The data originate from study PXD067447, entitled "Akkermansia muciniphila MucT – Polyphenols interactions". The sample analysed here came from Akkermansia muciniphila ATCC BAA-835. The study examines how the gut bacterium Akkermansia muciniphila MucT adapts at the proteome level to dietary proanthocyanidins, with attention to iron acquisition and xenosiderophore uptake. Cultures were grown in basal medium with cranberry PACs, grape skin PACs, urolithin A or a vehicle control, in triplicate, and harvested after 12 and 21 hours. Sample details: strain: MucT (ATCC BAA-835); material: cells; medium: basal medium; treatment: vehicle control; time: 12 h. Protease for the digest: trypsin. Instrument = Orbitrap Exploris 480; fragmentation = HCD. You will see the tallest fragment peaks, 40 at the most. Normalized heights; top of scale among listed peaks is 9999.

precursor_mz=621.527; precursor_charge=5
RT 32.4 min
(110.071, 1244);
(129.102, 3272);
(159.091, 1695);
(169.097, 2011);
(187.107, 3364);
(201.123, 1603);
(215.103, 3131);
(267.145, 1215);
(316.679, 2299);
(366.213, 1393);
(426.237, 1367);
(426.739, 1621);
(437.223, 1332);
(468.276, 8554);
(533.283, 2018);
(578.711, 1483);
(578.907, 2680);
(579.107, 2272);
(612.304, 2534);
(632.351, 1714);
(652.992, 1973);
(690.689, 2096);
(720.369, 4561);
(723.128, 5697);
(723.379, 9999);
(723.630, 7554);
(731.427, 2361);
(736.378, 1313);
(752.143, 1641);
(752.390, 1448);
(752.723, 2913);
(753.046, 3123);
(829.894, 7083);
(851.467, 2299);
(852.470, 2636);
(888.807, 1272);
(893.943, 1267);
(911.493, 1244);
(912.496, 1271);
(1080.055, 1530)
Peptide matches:
#1 VDPQGLHVVPFKKPTTEELDHDFLWR	probable, 90%
Formula: C144H215N37O40
Cleavages seen: 7 of 25
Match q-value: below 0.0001
Taxon: Akkermansia muciniphila
Annotation: y5 = 736.38, y6++ = 437.22, y13++ = 829.89, y14++ = 893.94, y17++ = 1080.06, y17+++ = 720.37, y22+++ = 888.81, y24^5 = 578.71, b2 = 215.10, a2 = 187.11, int(PQGLH) = 533.28, int(PQGLHV) = 632.35, Imm-H = 110.07, Imm-W = 159.09, y24^5 M+1 = 578.91, y24^5 M+2 = 579.11